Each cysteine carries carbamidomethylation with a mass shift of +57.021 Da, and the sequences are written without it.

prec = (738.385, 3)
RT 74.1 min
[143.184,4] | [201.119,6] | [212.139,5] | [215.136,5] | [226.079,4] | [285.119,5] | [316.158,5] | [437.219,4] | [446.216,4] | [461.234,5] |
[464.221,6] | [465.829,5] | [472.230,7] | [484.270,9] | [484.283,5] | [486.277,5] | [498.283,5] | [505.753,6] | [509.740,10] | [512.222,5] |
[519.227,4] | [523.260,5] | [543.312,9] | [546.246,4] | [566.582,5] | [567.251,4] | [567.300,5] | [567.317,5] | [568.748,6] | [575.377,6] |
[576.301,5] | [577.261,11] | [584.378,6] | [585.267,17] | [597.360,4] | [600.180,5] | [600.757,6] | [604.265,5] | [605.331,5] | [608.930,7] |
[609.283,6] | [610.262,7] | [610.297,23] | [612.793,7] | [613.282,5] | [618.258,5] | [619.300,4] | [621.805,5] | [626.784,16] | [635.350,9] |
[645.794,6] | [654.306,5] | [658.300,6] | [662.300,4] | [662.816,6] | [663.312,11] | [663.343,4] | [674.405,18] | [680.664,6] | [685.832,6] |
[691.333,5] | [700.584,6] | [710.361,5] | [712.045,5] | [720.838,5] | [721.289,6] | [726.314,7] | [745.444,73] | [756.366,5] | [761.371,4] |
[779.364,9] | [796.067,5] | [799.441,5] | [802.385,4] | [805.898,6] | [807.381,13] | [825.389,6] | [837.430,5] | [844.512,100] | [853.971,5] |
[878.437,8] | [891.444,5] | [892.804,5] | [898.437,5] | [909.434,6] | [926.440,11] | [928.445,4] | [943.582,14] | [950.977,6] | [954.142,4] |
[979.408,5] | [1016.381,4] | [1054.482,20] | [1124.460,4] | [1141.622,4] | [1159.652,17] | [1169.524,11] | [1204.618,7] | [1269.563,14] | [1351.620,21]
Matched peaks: 674.405 is y6; 745.444 is y7 +A; 844.512 is y8 +V; 943.582 is y9 +V; 1159.652 is y11 +DT; 610.297 is b6; 825.389 is b8 +QS; 926.440 is b9 +T; 1054.482 is b10 +Q; 1169.524 is b11 +D; 585.267 is b11++; 891.444 is b17++; 543.312 is y5-H2O; 635.350 is y12-H2O++; 807.381 is b8-H2O; 626.784 is b12-H2O++; 1351.620 is b13-H2O; 761.371 is b15-H2O++; 898.437 is a9
Assignment: KYGGGFQSTQDTVVALEALTK - 0.99
Molecular formula: C98H157N25O33
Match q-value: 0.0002
Observed mass: 2212.133 Da

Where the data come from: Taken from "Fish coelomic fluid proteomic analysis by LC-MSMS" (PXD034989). The digest was prepared with trypsin. Instrument for these spectra: timsTOF Pro.